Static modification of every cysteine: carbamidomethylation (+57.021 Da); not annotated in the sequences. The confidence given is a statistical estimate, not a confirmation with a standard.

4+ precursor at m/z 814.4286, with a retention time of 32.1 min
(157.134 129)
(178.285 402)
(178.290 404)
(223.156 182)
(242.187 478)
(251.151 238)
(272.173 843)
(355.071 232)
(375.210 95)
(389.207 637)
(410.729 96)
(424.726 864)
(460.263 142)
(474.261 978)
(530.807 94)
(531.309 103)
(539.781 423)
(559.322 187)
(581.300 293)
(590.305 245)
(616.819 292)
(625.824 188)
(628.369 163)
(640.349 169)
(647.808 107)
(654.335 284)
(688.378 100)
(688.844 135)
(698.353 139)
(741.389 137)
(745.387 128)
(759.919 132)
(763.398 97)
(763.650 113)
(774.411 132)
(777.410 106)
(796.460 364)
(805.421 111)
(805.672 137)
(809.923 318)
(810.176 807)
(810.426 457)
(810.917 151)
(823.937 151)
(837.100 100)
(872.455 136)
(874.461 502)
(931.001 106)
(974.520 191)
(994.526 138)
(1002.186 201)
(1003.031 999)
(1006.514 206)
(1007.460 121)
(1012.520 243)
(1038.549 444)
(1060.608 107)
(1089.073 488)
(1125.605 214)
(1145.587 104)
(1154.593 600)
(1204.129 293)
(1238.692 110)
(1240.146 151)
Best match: HIEIFHAVMTAGSLTEAAHLLHTSQPTVSR (prob. 99%)
Mods: none
Molecular formula: C143H228N42O43S
Calculated mass: 3253.6666 Da
Mass error: +5.7 ppm
Matched intensity: 69%
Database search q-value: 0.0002
Precursor neutral mass: 3253.685 Da
Ions assigned: a2 at 223.156 | b2 at 251.151 | b6(2+) at 389.207 | b7(2+) at 424.726 | b8(2+) at 474.261 | b9(2+) at 539.781 | y5 at 559.322 | b10-H2O(2+) at 581.300 | b10(2+) at 590.305 | b11-H2O(2+) at 616.819 | b11(2+) at 625.824 | b5 at 640.349 | b12(2+) at 654.335 | y12(2+) at 688.378 | b13-H2O(2+) at 688.844 | b14-H2O(2+) at 745.387 | y7 at 774.411 | b6 at 777.410 | parent-H2O(4+) at 809.923 | parent-NH3(4+) at 810.176 | parent-NH3(4+) M+1 at 810.426 | y15(2+) at 823.937 | y25(3+) at 872.455 | y16(2+) at 874.461 | y17(2+) at 931.001 | y18(2+) at 974.520 | y28(3+) at 1002.186 | y19(2+) at 1003.031 | y9 at 1012.520 | y20(2+) at 1038.549 | y21(2+) at 1089.073 | y10 at 1125.605 | y22-H2O(2+) at 1145.587 | y22(2+) at 1154.593 | y23(2+) at 1204.129 | y11 at 1238.692

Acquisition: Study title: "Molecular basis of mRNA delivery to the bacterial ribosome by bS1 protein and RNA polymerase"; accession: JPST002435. The sample analysed here came from Escherichia coli. Conditions of this sample: fraction: peptide SEC fraction 6. Digest: trypsin. Mass spectrometer: Orbitrap Fusion Lumos. Fragmentation method: HCD.